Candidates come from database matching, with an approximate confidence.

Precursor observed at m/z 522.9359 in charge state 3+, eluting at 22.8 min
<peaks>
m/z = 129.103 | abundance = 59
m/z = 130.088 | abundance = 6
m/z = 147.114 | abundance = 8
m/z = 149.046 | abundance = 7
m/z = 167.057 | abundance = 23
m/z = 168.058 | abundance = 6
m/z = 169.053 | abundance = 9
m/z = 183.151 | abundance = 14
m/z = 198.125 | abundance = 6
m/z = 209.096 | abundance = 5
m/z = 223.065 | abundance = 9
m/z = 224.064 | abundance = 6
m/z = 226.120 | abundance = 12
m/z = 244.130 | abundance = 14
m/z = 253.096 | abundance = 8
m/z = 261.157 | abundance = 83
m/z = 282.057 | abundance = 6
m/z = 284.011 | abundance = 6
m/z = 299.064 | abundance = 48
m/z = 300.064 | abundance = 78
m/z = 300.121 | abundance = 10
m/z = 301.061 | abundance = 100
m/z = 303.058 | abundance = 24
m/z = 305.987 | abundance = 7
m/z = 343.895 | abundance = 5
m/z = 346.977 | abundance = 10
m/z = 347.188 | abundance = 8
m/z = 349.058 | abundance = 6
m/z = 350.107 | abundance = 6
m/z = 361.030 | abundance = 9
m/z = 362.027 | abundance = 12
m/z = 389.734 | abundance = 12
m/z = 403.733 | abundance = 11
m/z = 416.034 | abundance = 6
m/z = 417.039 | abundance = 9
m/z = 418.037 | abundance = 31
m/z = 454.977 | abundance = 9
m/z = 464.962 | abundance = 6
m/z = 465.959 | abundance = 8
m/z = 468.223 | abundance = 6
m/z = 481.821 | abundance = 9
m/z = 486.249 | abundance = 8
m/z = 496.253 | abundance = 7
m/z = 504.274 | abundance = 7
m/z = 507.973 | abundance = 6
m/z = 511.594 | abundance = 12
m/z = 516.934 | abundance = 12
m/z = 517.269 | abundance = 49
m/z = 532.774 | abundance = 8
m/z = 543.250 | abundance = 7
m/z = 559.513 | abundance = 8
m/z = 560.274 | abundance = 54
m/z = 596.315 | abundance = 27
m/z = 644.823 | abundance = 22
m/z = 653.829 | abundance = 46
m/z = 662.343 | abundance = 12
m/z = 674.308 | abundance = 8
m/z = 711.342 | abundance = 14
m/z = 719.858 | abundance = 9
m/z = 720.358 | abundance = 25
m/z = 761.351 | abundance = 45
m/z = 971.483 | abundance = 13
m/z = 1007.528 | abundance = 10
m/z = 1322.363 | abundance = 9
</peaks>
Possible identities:
- KDHSKPISNPSDNK	confident
Mods: none | Monoisotopic mass: 1565.7798 Da | Precursor mass error: +3.9 ppm | Intensity explained: 50% | Backbone bonds with an ion: 10 of 13 | Residues the ladder does not order: H3-S4, P10-D12
Interpreted peaks:
<peaks>
m/z = 129.103 | abundance = 59 | label = y1-H2O
m/z = 130.088 | abundance = 6 | label = y1-NH3
m/z = 147.114 | abundance = 8 | label = y1
m/z = 149.046 | abundance = 7 | label = ?
m/z = 167.057 | abundance = 23 | label = ?
m/z = 168.058 | abundance = 6 | label = ?
m/z = 169.053 | abundance = 9 | label = ?
m/z = 183.151 | abundance = 14 | label = ?
m/z = 198.125 | abundance = 6 | label = ?
m/z = 209.096 | abundance = 5 | label = ?
m/z = 223.065 | abundance = 9 | label = ?
m/z = 224.064 | abundance = 6 | label = ?
m/z = 226.120 | abundance = 12 | label = b2-H2O
m/z = 244.130 | abundance = 14 | label = b2
m/z = 253.096 | abundance = 8 | label = int DH
m/z = 261.157 | abundance = 83 | label = y2
m/z = 282.057 | abundance = 6 | label = ?
m/z = 284.011 | abundance = 6 | label = ?
m/z = 299.064 | abundance = 48 | label = ?
m/z = 300.064 | abundance = 78 | label = ?
m/z = 300.121 | abundance = 10 | label = int PSD
m/z = 301.061 | abundance = 100 | label = ?
m/z = 303.058 | abundance = 24 | label = ?
m/z = 305.987 | abundance = 7 | label = ?
m/z = 343.895 | abundance = 5 | label = ?
m/z = 346.977 | abundance = 10 | label = ?
m/z = 347.188 | abundance = 8 | label = b6^2
m/z = 349.058 | abundance = 6 | label = ?
m/z = 350.107 | abundance = 6 | label = ?
m/z = 361.030 | abundance = 9 | label = ?
m/z = 362.027 | abundance = 12 | label = ?
m/z = 389.734 | abundance = 12 | label = ?
m/z = 403.733 | abundance = 11 | label = b7^2
m/z = 416.034 | abundance = 6 | label = ?
m/z = 417.039 | abundance = 9 | label = ?
m/z = 418.037 | abundance = 31 | label = ?
m/z = 454.977 | abundance = 9 | label = ?
m/z = 464.962 | abundance = 6 | label = ?
m/z = 465.959 | abundance = 8 | label = ?
m/z = 468.223 | abundance = 6 | label = b4
m/z = 481.821 | abundance = 9 | label = ?
m/z = 486.249 | abundance = 8 | label = y9^2
m/z = 496.253 | abundance = 7 | label = ?
m/z = 504.274 | abundance = 7 | label = b9^2
m/z = 507.973 | abundance = 6 | label = ?
m/z = 511.594 | abundance = 12 | label = ?
m/z = 516.934 | abundance = 12 | label = parent-H2O^3
m/z = 517.269 | abundance = 49 | label = parent-NH3^3
m/z = 532.774 | abundance = 8 | label = ?
m/z = 543.250 | abundance = 7 | label = y5-NH3
m/z = 559.513 | abundance = 8 | label = ?
m/z = 560.274 | abundance = 54 | label = y5
m/z = 596.315 | abundance = 27 | label = b5
m/z = 644.823 | abundance = 22 | label = b12-H2O^2
m/z = 653.829 | abundance = 46 | label = b12^2
m/z = 662.343 | abundance = 12 | label = y12^2
m/z = 674.308 | abundance = 8 | label = y6
m/z = 711.342 | abundance = 14 | label = y13-NH3^2
m/z = 719.858 | abundance = 9 | label = y13^2
m/z = 720.358 | abundance = 25 | label = ?
m/z = 761.351 | abundance = 45 | label = y7
m/z = 971.483 | abundance = 13 | label = y9
m/z = 1007.528 | abundance = 10 | label = b9
m/z = 1322.363 | abundance = 9 | label = ?
</peaks>

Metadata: The biological material was derived from Homo sapiens. The proteins underwent trypsin digestion. The method of fragmentation was HCD.